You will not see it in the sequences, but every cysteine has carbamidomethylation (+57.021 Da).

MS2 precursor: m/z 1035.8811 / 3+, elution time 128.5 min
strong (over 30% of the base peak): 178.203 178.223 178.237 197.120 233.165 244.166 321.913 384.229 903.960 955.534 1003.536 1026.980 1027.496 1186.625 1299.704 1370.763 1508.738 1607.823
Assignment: LFVTNGERMPFSEVKALCAGLQATVAAPK
ID confidence: 60%
Close rivals: none found
Fragment assignments:
233.165 → a2
244.166 → y2
384.229 → y8-H2O++
903.960 → b16++
1186.625 → y12
1299.704 → y13
1370.763 → y14
1508.738 → b13

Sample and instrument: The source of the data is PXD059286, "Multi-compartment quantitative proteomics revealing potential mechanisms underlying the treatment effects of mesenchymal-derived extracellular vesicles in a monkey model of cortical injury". Organism(s): Macaca mulatta. Proteins were digested with trypsin. Mass spectrometer: Orbitrap Fusion Lumos. Fragmentation method: HCD.